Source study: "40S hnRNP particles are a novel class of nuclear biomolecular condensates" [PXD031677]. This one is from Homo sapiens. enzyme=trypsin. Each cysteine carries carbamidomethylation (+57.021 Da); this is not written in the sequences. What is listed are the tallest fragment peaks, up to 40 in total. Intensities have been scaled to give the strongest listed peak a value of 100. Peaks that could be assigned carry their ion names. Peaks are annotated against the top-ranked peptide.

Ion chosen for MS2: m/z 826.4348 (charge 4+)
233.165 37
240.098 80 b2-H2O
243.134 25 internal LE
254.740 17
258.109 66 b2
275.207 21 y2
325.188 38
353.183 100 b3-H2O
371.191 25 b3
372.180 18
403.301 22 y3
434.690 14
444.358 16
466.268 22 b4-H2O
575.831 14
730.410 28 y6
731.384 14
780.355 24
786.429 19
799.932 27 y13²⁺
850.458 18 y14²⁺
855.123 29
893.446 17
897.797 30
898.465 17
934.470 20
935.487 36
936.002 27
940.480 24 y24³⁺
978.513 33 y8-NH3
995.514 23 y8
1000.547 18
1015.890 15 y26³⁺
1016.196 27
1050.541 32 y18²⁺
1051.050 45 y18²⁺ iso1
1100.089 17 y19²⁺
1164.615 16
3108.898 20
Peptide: EQILEEFSKVTEGLTDVILYHQPDDKKK
Probability: 0.90
Modifications: none; Chemical formula: C148H236N36O49; Error: +0.6 ppm; Share of listed intensity explained: 57%; Bond coverage: 11 of 27; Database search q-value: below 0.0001; Protein: Heterogeneous nuclear ribonucleoprotein Q (SYNCRIP, O60506); Residues: 257-284; Protein's organism: Homo sapiens; Precursor neutral mass: 3301.710 Da; Order not fixed by the main ion series: E1-Q2, E5-K9, T11-L14, D16-Y20, H21-Q22, P23-D25